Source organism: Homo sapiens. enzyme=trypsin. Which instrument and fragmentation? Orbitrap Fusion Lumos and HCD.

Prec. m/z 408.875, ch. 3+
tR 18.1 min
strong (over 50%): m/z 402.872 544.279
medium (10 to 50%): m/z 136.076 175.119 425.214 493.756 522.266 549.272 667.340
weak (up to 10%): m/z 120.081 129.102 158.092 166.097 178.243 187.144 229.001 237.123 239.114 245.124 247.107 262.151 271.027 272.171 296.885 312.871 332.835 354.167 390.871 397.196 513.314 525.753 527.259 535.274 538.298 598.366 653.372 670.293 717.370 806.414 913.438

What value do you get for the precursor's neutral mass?
Take the m/z, subtract 1.00728, multiply what remains by 3, and you get 1223.603 Da.

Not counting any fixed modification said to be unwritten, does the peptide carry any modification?
Nope.

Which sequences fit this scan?
HTYRELYSR [confident]

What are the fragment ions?
imm. Y (136.076) | y(1)-NH3 (158.092) | y(1) (175.119) | b(2) (239.114) | y(2)-NH3 (245.124) | y(2) (262.151) | p-H2O³⁺ (402.872) | y(3) (425.214) | y(7)²⁺ (493.756) | b(8)²⁺ (525.753) | y(8)-H2O²⁺ (535.274) | y(4) (538.298) | y(8)²⁺ (544.279) | y(5) (667.340) | b(5)-NH3 (670.293) | y(6)-NH3 (806.414)